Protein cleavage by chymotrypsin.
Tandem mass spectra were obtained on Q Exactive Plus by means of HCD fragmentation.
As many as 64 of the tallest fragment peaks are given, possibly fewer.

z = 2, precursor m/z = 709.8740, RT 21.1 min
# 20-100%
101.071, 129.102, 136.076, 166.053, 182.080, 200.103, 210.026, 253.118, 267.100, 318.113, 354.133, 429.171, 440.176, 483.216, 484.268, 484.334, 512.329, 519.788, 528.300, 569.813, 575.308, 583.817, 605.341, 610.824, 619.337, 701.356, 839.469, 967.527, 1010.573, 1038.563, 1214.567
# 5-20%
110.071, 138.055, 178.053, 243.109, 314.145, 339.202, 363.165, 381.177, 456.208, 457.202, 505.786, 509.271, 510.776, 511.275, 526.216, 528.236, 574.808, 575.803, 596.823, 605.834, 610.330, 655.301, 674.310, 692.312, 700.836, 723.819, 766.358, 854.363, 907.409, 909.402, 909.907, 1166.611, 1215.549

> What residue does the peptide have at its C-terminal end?
That is tyrosine (Y).

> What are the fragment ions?
182.080 y1 +Y | 253.118 y2 +A | 381.177 y3 +Q | 907.409 y8 | 512.329 b4 | 839.469 b7 +PTE | 967.527 b8 +Q | 484.268 b8^2+ | 1038.563 b9 +A | 519.788 b9^2+ | 1166.611 b10 +Q | 583.817 b10^2+ | 619.337 b11^2+ +A | 363.165 y3-H2O | 510.776 b9-H2O^2+ | 511.275 b9-NH3^2+ | 574.808 b10-H2O^2+ | 575.308 b10-NH3^2+ | 610.330 b11-H2O^2+ | 610.824 b11-NH3^2+ | 484.334 a4 | 1010.573 a9 | 701.356 precursor-NH3^2+ | 200.103 internal QA | 456.208 internal PTEQ | 457.202 internal EQAQ | 655.301 internal PTEQAQ | 101.071 imm Q | 136.076 imm Y

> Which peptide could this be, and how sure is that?
#1 KRQVPTEQAQAY (high)